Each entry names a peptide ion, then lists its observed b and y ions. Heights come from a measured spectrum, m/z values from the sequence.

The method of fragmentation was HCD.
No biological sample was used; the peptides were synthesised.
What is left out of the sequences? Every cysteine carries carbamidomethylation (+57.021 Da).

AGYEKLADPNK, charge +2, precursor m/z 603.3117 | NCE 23
147.113 4 y1
261.156 2 y2
292.129 3 b3
358.208 100 y3
421.172 6 b4
457.751 2 y8²⁺
473.235 6 y4
539.282 6 y9²⁺
544.273 7 y5
549.267 3 b5
567.793 4 y10²⁺
657.357 10 y6
662.351 7 b6
733.388 9 b7
785.452 6 y7
848.415 87 b8
914.494 3 y8
1059.510 4 b10

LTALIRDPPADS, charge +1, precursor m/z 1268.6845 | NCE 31
286.176 5 b3
389.167 2 y4
399.260 7 b4
486.219 25 y5
512.344 3 b5
601.246 2 y6
668.445 7 b6
783.472 100 b7
1163.642 70 b11

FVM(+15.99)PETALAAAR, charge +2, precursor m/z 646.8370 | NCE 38
175.119 39 y1
246.156 4 y2
247.144 45 b2
317.193 5 y3
388.230 12 y4
394.180 11 b3
450.251 5 y9²⁺
501.314 10 y5
523.769 2 y10²⁺
572.352 13 y6
673.399 28 y7
802.442 13 y8
899.495 100 y9
1046.530 2 y10

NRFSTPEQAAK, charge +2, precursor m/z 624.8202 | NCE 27
147.113 67 y1
218.150 67 y2
289.187 33 y3
417.246 33 y4
480.730 67 b8²⁺
516.249 100 b9²⁺
606.299 100 b5
643.341 67 y6
832.395 100 b7
960.453 67 b8
1031.490 100 b9
1102.528 100 b10

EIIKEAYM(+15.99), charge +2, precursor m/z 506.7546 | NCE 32
166.053 100 y1
243.134 15 b2
329.117 29 y2
356.218 2 b3
385.691 2 y6²⁺
400.154 5 y3
529.196 5 y4
613.356 2 b5
657.291 44 y5
684.393 5 b6
770.375 46 y6
847.456 4 b7

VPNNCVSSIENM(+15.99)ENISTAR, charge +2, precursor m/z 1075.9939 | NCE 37
175.119 57 y1
197.128 38 b2
246.156 27 y2
311.171 23 b3
347.204 34 y3
425.214 46 b4
434.236 100 y4
547.320 23 y5
585.245 66 b5
661.363 61 y6
684.313 16 b6
783.875 7 y14²⁺
790.405 39 y7
971.461 9 b9
1051.484 18 y9
1180.526 32 y10
1380.642 20 y12
1467.674 38 y13
1566.743 11 y14

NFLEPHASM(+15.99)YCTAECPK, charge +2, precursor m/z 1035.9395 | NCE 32
244.166 72 y2
262.119 62 b2
375.203 65 b3
404.196 48 y3
504.245 9 b4
533.239 17 y4
604.276 7 y5
705.324 9 y6
735.794 31 y12²⁺
784.321 100 y13²⁺
809.394 8 b7
865.354 21 y7
1028.418 11 y8
1262.485 26 y10
1333.522 19 y11
1470.581 7 y12
1567.634 40 y13

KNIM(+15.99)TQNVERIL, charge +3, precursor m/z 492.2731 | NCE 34
132.102 39 y1
245.186 4 y2
252.136 7 b4²⁺
356.229 31 b3
401.287 30 y3
503.265 21 b4
530.330 100 y4
604.312 10 b5
629.398 43 y5
732.371 6 b6
743.441 69 y6
846.414 10 b7